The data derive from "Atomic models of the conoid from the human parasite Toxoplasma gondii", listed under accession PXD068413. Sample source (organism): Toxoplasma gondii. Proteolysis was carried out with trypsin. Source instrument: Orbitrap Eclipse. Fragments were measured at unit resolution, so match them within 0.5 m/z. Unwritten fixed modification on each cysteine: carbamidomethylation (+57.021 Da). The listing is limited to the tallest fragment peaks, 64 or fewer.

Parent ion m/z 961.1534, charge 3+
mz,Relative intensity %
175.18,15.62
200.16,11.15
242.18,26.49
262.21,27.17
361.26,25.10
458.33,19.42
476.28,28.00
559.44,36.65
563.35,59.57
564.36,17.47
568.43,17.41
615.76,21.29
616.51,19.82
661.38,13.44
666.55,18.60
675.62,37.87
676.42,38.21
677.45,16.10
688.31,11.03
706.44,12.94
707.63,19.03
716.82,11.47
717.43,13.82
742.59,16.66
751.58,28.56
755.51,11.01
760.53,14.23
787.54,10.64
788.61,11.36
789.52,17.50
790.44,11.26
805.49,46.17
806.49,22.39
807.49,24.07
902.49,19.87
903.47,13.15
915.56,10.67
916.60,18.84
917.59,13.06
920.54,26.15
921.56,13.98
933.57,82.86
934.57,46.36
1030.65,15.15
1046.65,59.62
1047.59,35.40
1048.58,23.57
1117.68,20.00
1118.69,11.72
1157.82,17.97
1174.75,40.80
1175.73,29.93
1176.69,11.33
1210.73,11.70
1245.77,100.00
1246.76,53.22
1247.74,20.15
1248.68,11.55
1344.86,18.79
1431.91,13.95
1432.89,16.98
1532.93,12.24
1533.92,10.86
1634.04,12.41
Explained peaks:
mz,ion
175.18,y1
242.18,b2
262.21,y2
361.26,y3
458.33,b4-H2O or y4-H2O
476.28,y4 or b4
563.35,y5
564.36,y5 13C
675.62,b12^2
676.42,y6
677.45,y6 13C
688.31,b6-H2O
706.44,b6
707.63,y13-H2O^2
716.82,y13^2 or b13-H2O^2
760.53,b14-H2O^2
787.54,y7-H2O
789.52,b7-H2O
805.49,y7
806.49,y7 13C
807.49,b7
902.49,b8-H2O
915.56,y8-H2O
916.60,y8-NH3
920.54,b8
921.56,b8 13C
933.57,y8
934.57,y8 13C
1046.65,y9
1047.59,y9 13C
1117.68,b10-H2O
1118.69,b10-H2O 13C
1174.75,y10
1175.73,y10 13C
1245.77,y11
1246.76,y11 13C
1344.86,y12
1431.91,y13
1532.93,y14
1533.92,y14 13C
1634.04,y15
Proposed peptide: LQSM(ox)TETIQSLTTSVAQLQEISDVSR
Reliability: 99%
PTMs: oxidation on M4
Calculated mass: 2880.4386 Da
Share of listed intensity explained: 75%
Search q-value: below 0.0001
Protein's organism: Toxoplasma gondii
Precursor neutral mass: 2880.438 Da
Residues the ladder does not order: L1-Q2, S3-E6, Q9-L11, S22-D23